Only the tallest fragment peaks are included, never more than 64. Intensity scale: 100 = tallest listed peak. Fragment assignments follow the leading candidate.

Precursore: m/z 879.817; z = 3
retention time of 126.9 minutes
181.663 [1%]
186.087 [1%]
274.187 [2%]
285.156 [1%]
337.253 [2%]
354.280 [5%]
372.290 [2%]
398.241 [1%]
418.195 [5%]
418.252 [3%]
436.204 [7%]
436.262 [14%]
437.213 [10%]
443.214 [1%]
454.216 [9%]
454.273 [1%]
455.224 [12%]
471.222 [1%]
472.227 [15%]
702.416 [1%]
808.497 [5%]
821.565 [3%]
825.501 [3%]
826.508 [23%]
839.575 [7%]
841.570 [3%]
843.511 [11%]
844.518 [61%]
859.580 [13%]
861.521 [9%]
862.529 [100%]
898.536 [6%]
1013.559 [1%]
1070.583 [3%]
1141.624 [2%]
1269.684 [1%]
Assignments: b2 at 186.087, y2 at 274.187, b3 at 285.156, b4 at 398.241, y6 at 702.416, y8 at 898.536, y9 at 1013.559, y10 at 1070.583, y11 at 1141.624, y12 at 1269.684
Top hit: GQVLITAAELAGMIQAGDPVSILDVR
Estimated confidence: 90%
Close rivals: none close
Chemical formula: C115H197N31O37S | Calculated mass: 2636.4207 Da | Source protein: Putative thiosulfate sulfurtransferase SseB (sseB, P9WHF5) | Position in protein: 5-30 | Species: Mycobacterium tuberculosis | Residues the ladder does not order: G1-Q2, I5-I14, P19-V20, S21-D24, V25-R26

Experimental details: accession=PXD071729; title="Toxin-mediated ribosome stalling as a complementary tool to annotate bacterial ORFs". The analysed material came from Mycobacterium tuberculosis H37Rv. enzyme=trypsin. MS used: Orbitrap Eclipse.